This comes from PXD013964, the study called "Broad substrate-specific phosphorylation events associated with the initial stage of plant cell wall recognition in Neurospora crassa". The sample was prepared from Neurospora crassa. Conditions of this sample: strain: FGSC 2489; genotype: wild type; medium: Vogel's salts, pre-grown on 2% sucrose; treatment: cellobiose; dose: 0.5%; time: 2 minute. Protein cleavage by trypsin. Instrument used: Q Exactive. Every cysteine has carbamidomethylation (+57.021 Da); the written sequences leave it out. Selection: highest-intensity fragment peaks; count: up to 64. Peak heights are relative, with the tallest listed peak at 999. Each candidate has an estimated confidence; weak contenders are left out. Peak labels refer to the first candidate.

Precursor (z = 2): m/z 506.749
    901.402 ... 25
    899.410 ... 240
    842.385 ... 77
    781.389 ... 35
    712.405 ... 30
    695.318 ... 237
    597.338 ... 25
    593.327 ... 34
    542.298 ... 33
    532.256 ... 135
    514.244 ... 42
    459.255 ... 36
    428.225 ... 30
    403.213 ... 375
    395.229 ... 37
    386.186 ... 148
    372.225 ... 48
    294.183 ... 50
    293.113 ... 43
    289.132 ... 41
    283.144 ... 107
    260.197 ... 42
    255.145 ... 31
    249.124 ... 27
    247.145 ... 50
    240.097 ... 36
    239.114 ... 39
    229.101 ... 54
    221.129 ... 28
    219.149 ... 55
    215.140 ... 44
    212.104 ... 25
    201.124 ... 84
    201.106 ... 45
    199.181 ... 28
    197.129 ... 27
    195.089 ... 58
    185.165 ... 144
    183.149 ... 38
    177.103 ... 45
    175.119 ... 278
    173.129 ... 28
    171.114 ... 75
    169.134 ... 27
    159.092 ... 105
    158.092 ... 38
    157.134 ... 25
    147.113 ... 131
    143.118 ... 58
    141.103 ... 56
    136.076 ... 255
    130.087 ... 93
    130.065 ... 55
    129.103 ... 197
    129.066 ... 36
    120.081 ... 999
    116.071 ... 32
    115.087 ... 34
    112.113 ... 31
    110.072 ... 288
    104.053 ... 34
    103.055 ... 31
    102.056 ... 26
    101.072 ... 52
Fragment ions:
175.119: y1
403.213: y3
532.256: y4
695.318: y5
842.385: y6
899.410: y7
171.114: b2
158.092: y1-NH3
289.132: y2-NH3
386.186: y3-NH3
514.244: y4-H2O
143.118: a2
201.106: internal-PM-CO
229.101: internal-PM
293.113: internal-YE
102.056: immonium E
104.053: immonium M
120.081: immonium F
136.076: immonium Y
Ranking:
* LGFYEPMR (0.99)
Modified residues: none
Formula: C47H69N11O12S
Monoisotopic mass: 1011.4848 Da
Explained intensity: 56%
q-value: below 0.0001
Neutral mass: 1011.483 Da
Order taken from the database: P6-M7